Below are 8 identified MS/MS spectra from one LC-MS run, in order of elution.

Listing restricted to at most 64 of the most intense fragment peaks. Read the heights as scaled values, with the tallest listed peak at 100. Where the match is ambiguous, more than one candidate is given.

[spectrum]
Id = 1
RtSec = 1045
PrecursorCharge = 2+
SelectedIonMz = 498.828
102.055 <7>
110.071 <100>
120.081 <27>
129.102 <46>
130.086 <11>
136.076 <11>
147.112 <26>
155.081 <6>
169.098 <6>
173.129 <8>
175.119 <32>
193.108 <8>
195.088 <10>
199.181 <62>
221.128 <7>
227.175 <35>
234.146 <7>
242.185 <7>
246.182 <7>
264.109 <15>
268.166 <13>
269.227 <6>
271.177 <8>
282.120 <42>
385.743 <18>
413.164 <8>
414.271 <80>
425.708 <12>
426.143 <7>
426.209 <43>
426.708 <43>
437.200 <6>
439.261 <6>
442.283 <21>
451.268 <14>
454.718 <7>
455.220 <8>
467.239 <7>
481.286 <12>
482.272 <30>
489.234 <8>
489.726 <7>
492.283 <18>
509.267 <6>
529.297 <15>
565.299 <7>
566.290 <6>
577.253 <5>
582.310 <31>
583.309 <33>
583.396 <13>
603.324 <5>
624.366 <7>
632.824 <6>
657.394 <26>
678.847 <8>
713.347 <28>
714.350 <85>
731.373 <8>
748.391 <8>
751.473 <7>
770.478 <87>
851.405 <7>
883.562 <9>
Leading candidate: IILKDPAVK
Certainty: 0.99
Modifications: none
Theoretical neutral mass: 995.6379 Da
Observed mass: 995.641 Da
Interpreted peaks: y1-18 (129.102) | y1-17 (130.086) | y1 (147.112) | a2 (199.181) | b2 (227.175) | y2 (246.182) | PAV internal (268.166) | y7^2+ (385.743) | y4 (414.271) | y8^2+ (442.283) | y5 (529.297) | y6 (657.394) | b7 (751.473) | y7 (770.478) | y8 (883.562)
Looks chimeric with: SGHMMYLR (2+), giving y1 (175.119) | b3 (282.120) | y3 (451.268) | y4 (582.310) | y5 (713.347)

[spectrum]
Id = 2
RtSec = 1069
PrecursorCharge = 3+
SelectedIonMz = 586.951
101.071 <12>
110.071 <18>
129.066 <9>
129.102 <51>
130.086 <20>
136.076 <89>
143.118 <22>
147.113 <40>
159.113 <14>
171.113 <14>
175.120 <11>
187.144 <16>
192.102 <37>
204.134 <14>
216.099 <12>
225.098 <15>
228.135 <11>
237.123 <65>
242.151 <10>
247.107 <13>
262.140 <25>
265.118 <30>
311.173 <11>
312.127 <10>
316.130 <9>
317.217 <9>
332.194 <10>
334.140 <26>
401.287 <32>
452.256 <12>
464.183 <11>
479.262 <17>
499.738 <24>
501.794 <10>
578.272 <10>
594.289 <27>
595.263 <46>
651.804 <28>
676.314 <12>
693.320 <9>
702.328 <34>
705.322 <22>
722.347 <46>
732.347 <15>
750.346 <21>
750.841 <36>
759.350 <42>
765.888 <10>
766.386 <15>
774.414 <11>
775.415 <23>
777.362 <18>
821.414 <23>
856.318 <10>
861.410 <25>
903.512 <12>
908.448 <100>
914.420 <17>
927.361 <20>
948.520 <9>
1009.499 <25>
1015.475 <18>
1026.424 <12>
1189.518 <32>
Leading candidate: AGLNTIC[+71.0371]THTGEVEDK
Certainty: 0.90
Observed mass: 1757.831 Da
Interpreted peaks: a2 (101.071) | H immonium (110.071) | b2 (129.066) | y1-18 (129.102) | y1-17 (130.086) | y1 (147.113) | b3 (242.151) | y2 (262.140) | y10^2+ (595.263) | y11^2+ (651.804) | y6 (676.314) | y12-18^2+ (693.320) | y12^2+ (702.328) | y13-18^2+ (750.346) | y13-17^2+ (750.841) | y13^2+ (759.350) | y7 (777.362) | y8 (914.420) | y9 (1015.475) | y10 (1189.518)
Looks chimeric with: YTSVQDFQGK (2+), giving y2 (204.134) | b2 (265.118) | y3 (332.194) | y4 (479.262) | y5 (594.289) | y6 (722.347) | y7 (821.414) | y8 (908.448) | y9 (1009.499)

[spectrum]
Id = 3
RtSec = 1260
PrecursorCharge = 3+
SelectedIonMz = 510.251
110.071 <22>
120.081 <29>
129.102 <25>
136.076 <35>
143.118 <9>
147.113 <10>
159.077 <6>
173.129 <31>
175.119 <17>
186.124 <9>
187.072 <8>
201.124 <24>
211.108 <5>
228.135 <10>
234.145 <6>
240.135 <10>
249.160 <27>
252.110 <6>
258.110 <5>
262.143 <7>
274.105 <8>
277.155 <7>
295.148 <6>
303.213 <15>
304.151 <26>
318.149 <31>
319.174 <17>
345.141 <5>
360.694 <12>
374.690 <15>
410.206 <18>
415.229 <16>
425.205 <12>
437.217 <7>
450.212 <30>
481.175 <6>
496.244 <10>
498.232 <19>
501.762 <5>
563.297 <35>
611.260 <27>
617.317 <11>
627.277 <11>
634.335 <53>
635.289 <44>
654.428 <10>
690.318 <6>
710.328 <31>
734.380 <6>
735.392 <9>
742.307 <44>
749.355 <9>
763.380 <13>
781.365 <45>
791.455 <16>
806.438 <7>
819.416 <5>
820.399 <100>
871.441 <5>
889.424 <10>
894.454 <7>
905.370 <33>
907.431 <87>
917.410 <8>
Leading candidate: ERPDHLAVC[+71.0371]FDR
Certainty: 0.90
Observed mass: 1527.731 Da
Interpreted peaks: H immonium (110.071) | F immonium (120.081) | y1 (175.119) | b5^2+ (318.149) | b6^2+ (374.690) | b7^2+ (410.206) | y3 (437.217) | b4 (498.232) | y4 (611.260) | b5 (635.289) | y5 (710.328) | y6 (781.365) | b7 (819.416) | y7 (894.454)
Looks chimeric with: LSGEALMGSR (2+), giving b2 (201.124) | y3 (319.174) | y4 (450.212) | y5 (563.297) | y6 (634.335) | y7 (763.380) | y8 (820.399) | y9 (907.431)

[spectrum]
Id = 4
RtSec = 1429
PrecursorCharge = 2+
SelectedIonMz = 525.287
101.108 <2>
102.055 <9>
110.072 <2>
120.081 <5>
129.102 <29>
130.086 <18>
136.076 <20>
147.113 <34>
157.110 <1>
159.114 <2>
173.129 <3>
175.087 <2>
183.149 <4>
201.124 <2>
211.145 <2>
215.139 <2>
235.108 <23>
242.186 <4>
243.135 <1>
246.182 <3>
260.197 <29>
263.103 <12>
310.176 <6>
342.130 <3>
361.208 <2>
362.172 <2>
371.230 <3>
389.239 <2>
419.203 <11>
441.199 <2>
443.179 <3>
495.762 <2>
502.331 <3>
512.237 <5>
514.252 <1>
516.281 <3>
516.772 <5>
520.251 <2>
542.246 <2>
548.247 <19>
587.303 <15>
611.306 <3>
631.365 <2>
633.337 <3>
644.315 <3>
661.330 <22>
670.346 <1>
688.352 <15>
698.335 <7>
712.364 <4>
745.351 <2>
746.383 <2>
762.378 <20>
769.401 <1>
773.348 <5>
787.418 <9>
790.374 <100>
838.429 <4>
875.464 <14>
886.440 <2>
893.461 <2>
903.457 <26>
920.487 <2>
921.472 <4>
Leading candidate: RFDELELK
Certainty: 0.99
Modifications: none
Theoretical neutral mass: 1048.5553 Da
Observed mass: 1048.559 Da
Interpreted peaks: K immonium (101.108) | E immonium (102.055) | F immonium (120.081) | y1-18 (129.102) | y1-17 (130.086) | y1 (147.113) | EL-28 internal (215.139) | y2-18 (242.186) | EL internal (243.135) | y2 (260.197) | y3-18 (371.230) | y3 (389.239) | b3 (419.203) | precursor-18^2+ (516.281) | precursor-17^2+ (516.772) | a4 (520.251) | b4 (548.247) | y5 (631.365) | a5 (633.337) | b5 (661.330) | a6 (762.378) | b6-17 (773.348) | b6 (790.374) | a7 (875.464) | y7 (893.461) | b7 (903.457)
Looks chimeric with: DFVTPEDVK (2+), giving y2 (246.182) | b2 (263.103) | y3 (361.208) | b3 (362.172) | y5 (587.303) | y6 (688.352) | y7 (787.418)

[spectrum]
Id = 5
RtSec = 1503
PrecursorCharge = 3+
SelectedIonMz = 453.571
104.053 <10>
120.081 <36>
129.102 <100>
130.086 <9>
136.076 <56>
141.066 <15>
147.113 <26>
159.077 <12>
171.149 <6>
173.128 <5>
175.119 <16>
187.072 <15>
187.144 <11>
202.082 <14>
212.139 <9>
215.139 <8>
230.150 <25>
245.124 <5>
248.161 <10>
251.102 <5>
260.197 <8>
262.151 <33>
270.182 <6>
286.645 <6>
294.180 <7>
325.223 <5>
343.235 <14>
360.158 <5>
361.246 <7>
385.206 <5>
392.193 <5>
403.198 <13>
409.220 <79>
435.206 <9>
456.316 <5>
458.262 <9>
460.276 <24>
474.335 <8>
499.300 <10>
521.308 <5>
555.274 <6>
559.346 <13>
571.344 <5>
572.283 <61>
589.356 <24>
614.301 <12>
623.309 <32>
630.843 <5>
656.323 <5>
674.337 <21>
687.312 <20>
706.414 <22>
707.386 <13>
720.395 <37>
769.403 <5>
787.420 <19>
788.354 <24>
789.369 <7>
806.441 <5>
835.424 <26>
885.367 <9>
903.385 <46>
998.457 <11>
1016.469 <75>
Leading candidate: ITKLDTDYFSR
Certainty: 0.99
Modifications: none
Theoretical neutral mass: 1357.6878 Da
Observed mass: 1357.691 Da
Interpreted peaks: F immonium (120.081) | Y immonium (136.076) | y1 (175.119) | a2 (187.144) | TK-18 internal (212.139) | b2 (215.139) | TK internal (230.150) | y2-17 (245.124) | y2 (262.151) | y4^2+ (286.645) | b3-18 (325.223) | b3 (343.235) | b7-18^2+ (385.206) | y3-17 (392.193) | y3 (409.220) | b4 (456.316) | TKLD internal (458.262) | b5 (571.344) | y4 (572.283) | y10-18^2+ (614.301) | y10^2+ (623.309) | y5 (687.312) | b7-18 (769.403) | b7 (787.420) | y6 (788.354) | y7-18 (885.367) | y7 (903.385) | y8-18 (998.457) | y8 (1016.469)

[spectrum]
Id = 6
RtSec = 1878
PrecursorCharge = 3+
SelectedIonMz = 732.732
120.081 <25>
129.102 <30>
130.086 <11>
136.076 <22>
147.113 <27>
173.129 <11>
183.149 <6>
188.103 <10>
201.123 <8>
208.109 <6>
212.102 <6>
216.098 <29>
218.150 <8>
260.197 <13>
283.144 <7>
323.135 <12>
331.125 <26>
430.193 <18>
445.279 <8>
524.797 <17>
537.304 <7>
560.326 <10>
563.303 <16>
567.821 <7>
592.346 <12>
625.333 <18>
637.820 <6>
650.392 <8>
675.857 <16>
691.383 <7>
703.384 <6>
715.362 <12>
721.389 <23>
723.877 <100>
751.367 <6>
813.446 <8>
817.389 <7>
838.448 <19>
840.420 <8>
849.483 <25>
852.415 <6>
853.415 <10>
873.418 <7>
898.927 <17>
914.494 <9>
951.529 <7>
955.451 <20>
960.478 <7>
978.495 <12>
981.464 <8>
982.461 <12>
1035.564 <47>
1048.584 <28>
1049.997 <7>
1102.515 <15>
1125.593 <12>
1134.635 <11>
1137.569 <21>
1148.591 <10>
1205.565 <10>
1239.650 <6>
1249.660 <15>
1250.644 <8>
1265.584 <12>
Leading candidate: TGAQIKDYTVAPIFMVGKEK
Certainty: 0.90
Modifications: none
Theoretical neutral mass: 2195.1660 Da
Observed mass: 2195.174 Da
Interpreted peaks: F immonium (120.081) | y1-18 (129.102) | y1-17 (130.086) | Y immonium (136.076) | y1 (147.113) | b3-18 (212.102) | y9^2+ (524.797) | y6 (691.383) | y7 (838.448) | y8 (951.529) | b9-18 (960.478) | b9 (978.495) | y9 (1048.584) | b11 (1148.591)
Looks chimeric with: QPNPNTYLATFAK (2+), giving y2 (218.150) | y5 (537.304) | y6 (650.392) | y7 (813.446) | y8 (914.494) | y10 (1125.593)

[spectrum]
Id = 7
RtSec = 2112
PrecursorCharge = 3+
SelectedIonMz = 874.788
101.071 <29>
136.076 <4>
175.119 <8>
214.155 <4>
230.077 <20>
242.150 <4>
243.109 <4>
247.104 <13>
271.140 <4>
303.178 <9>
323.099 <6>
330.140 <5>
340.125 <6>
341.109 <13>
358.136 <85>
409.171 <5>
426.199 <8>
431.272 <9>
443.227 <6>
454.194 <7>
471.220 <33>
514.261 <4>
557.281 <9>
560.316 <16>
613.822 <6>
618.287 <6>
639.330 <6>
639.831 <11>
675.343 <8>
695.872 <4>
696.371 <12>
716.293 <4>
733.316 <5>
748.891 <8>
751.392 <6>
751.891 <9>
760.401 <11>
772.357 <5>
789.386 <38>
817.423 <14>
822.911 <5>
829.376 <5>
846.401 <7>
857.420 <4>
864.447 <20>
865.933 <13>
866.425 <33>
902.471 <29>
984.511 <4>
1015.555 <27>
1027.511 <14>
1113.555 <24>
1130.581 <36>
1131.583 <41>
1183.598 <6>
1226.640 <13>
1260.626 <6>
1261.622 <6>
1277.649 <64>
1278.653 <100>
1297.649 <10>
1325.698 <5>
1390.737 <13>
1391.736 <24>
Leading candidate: AAQTLRDDLELVNGVYPEFSKEK
Certainty: 0.90
Modifications: none
Theoretical neutral mass: 2621.3337 Da
Observed mass: 2621.342 Da
Interpreted peaks: Q immonium (101.071) | Y immonium (136.076) | b3 (271.140) | y8^2+ (514.261) | b10^2+ (557.281) | b11^2+ (613.822) | b14^2+ (748.891) | y7 (864.447) | b9 (984.511) | y8 (1027.511) | b10 (1113.555) | y10 (1183.598) | b11 (1226.640) | y11 (1297.649) | b12 (1325.698)
Looks chimeric with: DNQIFDLINDEKQR (2+), giving y1 (175.119) | b2 (230.077) | y2 (303.178) | b3 (358.136) | y3 (431.272) | b4 (471.220) | y4 (560.316) | b5 (618.287) | y5 (675.343) | b6 (733.316) | y6 (789.386) | b7 (846.401) | y7 (902.471) | y8 (1015.555) | y9 (1130.581) | y10 (1277.649) | y11 (1390.737)

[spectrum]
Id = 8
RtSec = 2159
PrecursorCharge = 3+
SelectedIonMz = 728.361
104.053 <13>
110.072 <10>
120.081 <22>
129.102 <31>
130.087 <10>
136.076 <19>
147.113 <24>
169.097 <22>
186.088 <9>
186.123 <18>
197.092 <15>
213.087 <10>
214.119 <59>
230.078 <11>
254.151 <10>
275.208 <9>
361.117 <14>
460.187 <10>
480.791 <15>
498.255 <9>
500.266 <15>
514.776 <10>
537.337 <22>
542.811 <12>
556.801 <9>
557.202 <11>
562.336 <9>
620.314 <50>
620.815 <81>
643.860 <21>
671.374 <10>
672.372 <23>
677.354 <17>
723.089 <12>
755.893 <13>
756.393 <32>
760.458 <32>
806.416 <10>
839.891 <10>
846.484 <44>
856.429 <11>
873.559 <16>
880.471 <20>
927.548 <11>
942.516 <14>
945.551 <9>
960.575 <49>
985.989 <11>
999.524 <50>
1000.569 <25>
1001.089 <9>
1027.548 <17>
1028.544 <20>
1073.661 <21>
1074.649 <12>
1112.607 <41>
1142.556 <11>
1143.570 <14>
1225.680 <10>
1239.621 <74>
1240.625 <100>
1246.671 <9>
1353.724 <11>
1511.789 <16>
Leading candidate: VNMDNVGTLPDFGNFC[+71.0371]IKK
Certainty: 0.90
Observed mass: 2182.061 Da
Interpreted peaks: M immonium (104.053) | F immonium (120.081) | y1-18 (129.102) | y1-17 (130.087) | y1 (147.113) | a2 (186.123) | b2-17 (197.092) | b2 (214.119) | y2 (275.208) | NMD internal (361.117) | b4 (460.187) | b5-17 (557.202) | y4 (562.336) | y10^2+ (620.314) | y13^2+ (755.893) | y6-17 (806.416) | y7 (880.471) | y8 (1027.548) | y8 13C (1028.544) | y10 (1239.621) | y10 13C (1240.625)

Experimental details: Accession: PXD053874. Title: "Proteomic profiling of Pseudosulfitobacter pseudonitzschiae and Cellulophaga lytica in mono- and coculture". The study covers Cellulophaga lytica and Pseudosulfitobacter pseudonitzschiae. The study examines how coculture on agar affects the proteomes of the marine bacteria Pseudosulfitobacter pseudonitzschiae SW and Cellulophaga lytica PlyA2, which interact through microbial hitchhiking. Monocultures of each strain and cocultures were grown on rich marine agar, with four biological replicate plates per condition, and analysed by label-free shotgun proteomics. The sample: material: cells from agar colonies; medium: RMAR agar (1.2% agar). Digest: trypsin. Measured on Orbitrap Exploris 480 (HCD).